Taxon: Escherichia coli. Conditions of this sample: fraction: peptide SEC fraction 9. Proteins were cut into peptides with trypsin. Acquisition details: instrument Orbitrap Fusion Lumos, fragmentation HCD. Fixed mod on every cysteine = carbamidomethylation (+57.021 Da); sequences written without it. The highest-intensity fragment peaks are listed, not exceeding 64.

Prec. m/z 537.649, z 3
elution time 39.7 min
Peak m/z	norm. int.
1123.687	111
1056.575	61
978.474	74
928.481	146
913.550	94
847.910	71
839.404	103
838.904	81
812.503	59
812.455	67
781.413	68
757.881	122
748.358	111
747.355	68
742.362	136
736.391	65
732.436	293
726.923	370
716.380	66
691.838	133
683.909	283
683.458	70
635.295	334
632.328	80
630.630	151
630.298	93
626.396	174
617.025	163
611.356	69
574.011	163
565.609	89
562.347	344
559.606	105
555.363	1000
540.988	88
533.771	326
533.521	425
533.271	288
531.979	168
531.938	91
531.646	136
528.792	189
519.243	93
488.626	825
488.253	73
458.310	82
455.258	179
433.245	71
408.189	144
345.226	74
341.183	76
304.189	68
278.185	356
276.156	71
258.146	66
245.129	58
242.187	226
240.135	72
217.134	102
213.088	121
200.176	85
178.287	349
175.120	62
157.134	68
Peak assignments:
- y1 +R, 175.12
- y3 +AV, 345.23
- y4 +L, 458.31
- y5 +P, 555.36
- y5++, 278.19
- y6 +K, 683.46
- y7 +E, 812.50
- y8 +T, 913.55
- y10 +PI, 1123.69
- y10++, 562.35
- y11++ +K, 626.40
- y12++ +D, 683.91
- y13++ +P, 732.44
- y13+++, 488.63
- b2 +FP, 245.13
- b4 +DK, 488.25
- b8, 928.48
- b9 +K, 1056.58
- b9++, 528.79
- b6-NH3++, 341.18
- a2, 217.13
- precursor-H2O+++, 531.65
- precursor-H2O+++ iso1, 531.98
Match: FPDKPITEKPLAVR 0.99
Formula: C75H123N19O20
Monoisotopic mass: 1609.9192 Da
Cleavages seen: 11 of 13
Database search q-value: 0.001
Source protein: Large ribosomal subunit protein uL16 (rplP, P0ADY9)
Observed mass: 1609.925 Da
Specificity: one end was not made by the enzyme
Order not shown by the fragments: P5-I6, A12-V13